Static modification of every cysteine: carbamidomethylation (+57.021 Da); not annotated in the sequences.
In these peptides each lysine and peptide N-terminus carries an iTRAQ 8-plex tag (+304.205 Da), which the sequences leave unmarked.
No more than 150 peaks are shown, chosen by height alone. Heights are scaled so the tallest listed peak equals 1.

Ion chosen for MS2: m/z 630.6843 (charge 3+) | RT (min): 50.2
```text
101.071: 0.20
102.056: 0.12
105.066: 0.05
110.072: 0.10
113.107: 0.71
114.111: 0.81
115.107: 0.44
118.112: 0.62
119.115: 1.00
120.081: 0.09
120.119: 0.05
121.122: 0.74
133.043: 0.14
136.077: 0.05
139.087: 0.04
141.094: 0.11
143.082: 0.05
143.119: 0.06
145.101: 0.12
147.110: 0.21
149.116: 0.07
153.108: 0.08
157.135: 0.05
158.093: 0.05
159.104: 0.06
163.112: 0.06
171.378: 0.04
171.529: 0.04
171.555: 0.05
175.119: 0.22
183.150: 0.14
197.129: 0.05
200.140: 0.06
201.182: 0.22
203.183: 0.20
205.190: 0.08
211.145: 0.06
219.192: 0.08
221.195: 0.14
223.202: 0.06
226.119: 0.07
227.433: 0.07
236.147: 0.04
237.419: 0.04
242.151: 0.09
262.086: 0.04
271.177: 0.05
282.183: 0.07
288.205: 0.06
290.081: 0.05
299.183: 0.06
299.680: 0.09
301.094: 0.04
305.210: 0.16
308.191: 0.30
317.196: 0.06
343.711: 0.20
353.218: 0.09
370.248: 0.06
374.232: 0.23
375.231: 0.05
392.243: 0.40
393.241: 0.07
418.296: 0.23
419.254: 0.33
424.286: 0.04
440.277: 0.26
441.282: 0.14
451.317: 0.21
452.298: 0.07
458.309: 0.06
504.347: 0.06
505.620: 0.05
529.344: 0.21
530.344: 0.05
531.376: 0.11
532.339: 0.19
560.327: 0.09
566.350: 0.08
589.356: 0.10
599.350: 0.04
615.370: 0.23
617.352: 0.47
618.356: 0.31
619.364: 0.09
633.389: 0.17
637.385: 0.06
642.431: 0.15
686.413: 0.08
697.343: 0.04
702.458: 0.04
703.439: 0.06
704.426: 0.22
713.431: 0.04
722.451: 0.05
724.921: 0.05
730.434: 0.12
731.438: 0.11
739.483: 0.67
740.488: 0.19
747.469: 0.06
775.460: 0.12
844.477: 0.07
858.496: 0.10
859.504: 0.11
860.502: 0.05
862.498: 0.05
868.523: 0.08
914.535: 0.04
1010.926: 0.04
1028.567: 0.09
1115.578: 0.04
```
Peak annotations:
175.119	y1
288.205	y2
458.309	y4
529.344	y5
642.431	y6
739.483	y7
370.248	y7++
868.523	y8
1028.567	y9
1115.578	y10
419.254	b1
532.339	b2
633.389	b3
704.426	b4
775.460	b5
862.498	b6
158.093	y1-NH3
271.177	y2-NH3
722.451	y7-NH3
615.370	b3-H2O
686.413	b4-H2O
844.477	b6-H2O
504.347	a2
747.469	a5
242.151	int(AAV)
282.183	int(PLA)
353.218	int(PLAA)
102.056	imm E
133.043	imm C(cam)
305.210	intact tag
113.107	tag reporter
114.111	tag reporter
115.107	tag reporter
118.112	tag reporter
119.115	tag reporter
120.119	tag reporter
121.122	tag reporter
530.344	y5 isotope
740.488	y7 isotope
Likeliest peptide: NLTAASCEPLAAVLR (firm)
Mods: only the fixed ones
Elemental formula: C74[13C]7H140N23[15N]O25S
Calculated monoisotopic mass: 1889.0347 Da
Share of listed intensity explained: 53%
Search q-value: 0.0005
Specificity: one end was not made by the enzyme
Order not shown by the fragments: A12-V13

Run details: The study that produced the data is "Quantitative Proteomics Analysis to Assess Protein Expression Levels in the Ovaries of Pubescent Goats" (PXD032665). Sampled organism(s): Capra hircus. Experimental condition: strain: Anhui white goat; material: ovary; itraq mix: prepubertal and pubertal ovaries. Enzyme used for proteolysis: trypsin. Spectra were acquired on Q Exactive HF.